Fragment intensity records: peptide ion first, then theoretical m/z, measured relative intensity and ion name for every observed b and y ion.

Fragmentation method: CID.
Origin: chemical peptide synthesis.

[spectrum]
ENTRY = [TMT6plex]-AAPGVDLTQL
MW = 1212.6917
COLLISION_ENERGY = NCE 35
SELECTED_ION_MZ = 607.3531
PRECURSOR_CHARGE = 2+
(260.160 11) "y2", (301.207 16) "b1",
(361.208 11) "y3", (372.244 35) "b2",
(469.297 100) "b3", (474.292 4) "y4",
(526.319 4) "b4", (589.319 25) "y5",
(625.387 23) "b5", (688.388 1) "y6",
(740.414 21) "b6", (842.462 23) "y8",
(853.498 42) "b7", (913.499 25) "y9",
(954.546 38) "b8"

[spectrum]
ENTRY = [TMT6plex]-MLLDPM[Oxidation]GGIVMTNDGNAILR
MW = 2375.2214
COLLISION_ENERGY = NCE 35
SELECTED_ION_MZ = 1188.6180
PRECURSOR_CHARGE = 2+
(361.211 4) "b1", (474.295 10) "b2",
(586.367 1) "y5", (587.379 8) "b3",
(643.389 27) "y6", (702.406 100) "b4",
(758.416 1) "y7", (799.459 1) "b5",
(837.919 1) "y16++", (872.458 3) "y8",
(946.494 1) "b6", (951.974 1) "y18++",
(973.506 6) "y9", (1003.515 3) "b7",
(1008.516 1) "y19++", (1060.537 3) "b8",
(1104.547 10) "y10", (1173.621 1) "b9",
(1203.615 6) "y11", (1272.689 4) "b10",
(1316.699 1) "y12", (1373.721 3) "y13",
(1403.730 3) "b11", (1430.742 4) "y14",
(1674.830 46) "y16", (1733.847 8) "b14",
(1789.857 3) "y17", (1790.869 3) "b15",
(1902.941 3) "y18"

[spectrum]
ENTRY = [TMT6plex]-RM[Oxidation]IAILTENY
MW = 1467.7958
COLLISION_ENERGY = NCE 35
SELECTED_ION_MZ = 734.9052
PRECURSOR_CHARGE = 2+
(296.124 6) "y2", (386.271 2) "b1",
(415.760 3) "b5++", (425.167 7) "y3",
(472.302 6) "b6++", (522.826 5) "b7++",
(526.214 3) "y4", (533.307 1) "b2",
(587.347 43) "b8++", (639.298 6) "y5",
(644.368 100) "b9++", (646.391 3) "b3",
(717.428 18) "b4", (752.383 1) "y6",
(830.512 11) "b5", (943.596 10) "b6",
(1044.644 5) "b7", (1173.686 7) "b8"

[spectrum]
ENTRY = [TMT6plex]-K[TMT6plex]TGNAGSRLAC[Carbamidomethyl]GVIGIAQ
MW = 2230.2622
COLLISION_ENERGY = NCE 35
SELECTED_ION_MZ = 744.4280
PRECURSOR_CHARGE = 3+
(218.114 3) "y2", (388.219 2) "y4",
(430.274 2) "b4++", (501.303 5) "y5",
(579.327 3) "y11++", (587.428 3) "b1",
(600.372 2) "y6", (615.870 20) "b8++",
(657.393 8) "y7", (672.412 100) "b9++",
(686.872 5) "y14++", (688.476 3) "b2",
(707.930 9) "b10++", (787.945 5) "b11++",
(816.456 6) "b12++", (817.424 5) "y8",
(859.540 3) "b4", (865.990 47) "b13++",
(922.532 59) "b14++", (930.577 2) "b5",
(951.043 77) "b15++", (987.599 6) "b6",
(1007.585 100) "b16++", (1043.104 73) "b17++"

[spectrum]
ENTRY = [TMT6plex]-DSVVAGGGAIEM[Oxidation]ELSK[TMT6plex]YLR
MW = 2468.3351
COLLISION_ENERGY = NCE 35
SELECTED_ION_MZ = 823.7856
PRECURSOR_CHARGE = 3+
(345.197 50) "b1", (630.366 50) "b4",
(701.403 50) "b5", (808.524 50) "y4",
(943.505 50) "b9", (1063.080 100) "y18++",
(1148.119 50) "b18++"

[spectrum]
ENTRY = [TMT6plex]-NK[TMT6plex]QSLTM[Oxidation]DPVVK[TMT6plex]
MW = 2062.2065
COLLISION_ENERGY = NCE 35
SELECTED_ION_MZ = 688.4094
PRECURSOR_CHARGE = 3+
(376.276 9) "y1", (415.268 6) "b3++",
(458.784 6) "b4++", (475.344 9) "y2",
(515.326 19) "b5++", (565.850 25) "b6++",
(574.413 6) "y3", (617.849 6) "y9++",
(639.368 25) "b7++", (671.465 100) "y4",
(696.881 44) "b8++", (786.492 9) "y5",
(794.942 9) "b10++", (829.530 3) "b3",
(844.476 6) "b11++"

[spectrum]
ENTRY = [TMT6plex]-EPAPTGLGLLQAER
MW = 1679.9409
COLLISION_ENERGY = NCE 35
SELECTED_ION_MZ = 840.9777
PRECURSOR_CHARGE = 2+
(359.213 39) "b1", (375.199 1) "y3",
(456.266 7) "b2", (503.257 2) "y4",
(527.303 13) "b3", (529.304 1) "y10++",
(577.830 9) "y11++", (613.349 2) "y12++",
(616.341 4) "y5", (624.355 2) "b4",
(661.875 6) "y13++", (725.403 4) "b5",
(729.425 2) "y6", (782.425 9) "b6",
(786.447 12) "y7", (895.509 6) "b7",
(899.531 3) "y8", (952.530 6) "b8",
(956.552 7) "y9", (1057.600 10) "y10",
(1065.614 6) "b9", (1154.653 30) "y11",
(1178.698 7) "b10", (1225.690 4) "y12",
(1306.757 5) "b11", (1322.743 100) "y13",
(1377.794 2) "b12", (1506.837 8) "b13"

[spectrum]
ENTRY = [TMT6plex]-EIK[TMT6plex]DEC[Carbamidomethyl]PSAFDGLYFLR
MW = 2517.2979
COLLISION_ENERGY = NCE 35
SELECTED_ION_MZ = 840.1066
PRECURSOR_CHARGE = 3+
(359.213 6) "b1", (415.281 4) "b3++",
(435.271 3) "y3", (472.297 2) "b2",
(472.794 100) "b4++", (537.316 31) "b5++",
(594.806 1) "y10++", (598.335 8) "y4",
(617.331 32) "b6++", (643.332 4) "y11++",
(665.857 3) "b7++", (709.374 18) "b8++",
(711.419 1) "y5", (723.348 2) "y12++",
(744.892 17) "b9++", (768.440 92) "y6",
(787.869 7) "y13++", (818.426 13) "b10++",
(829.555 1) "b3", (875.940 66) "b11++",
(883.467 10) "y7", (904.451 14) "b12++",
(944.582 7) "b4", (960.992 14) "b13++",
(1024.011 3) "y15++", (1030.536 16) "y8",
(1042.524 11) "b14++", (1073.624 5) "b5",
(1080.553 8) "y16++", (1101.573 10) "y9",
(1116.058 5) "b15++", (1172.600 14) "b16++",
(1188.605 7) "y10", (1233.655 6) "b6",
(1285.658 31) "y11", (1445.688 11) "y12",
(1574.731 18) "y13", (1689.758 2) "y14"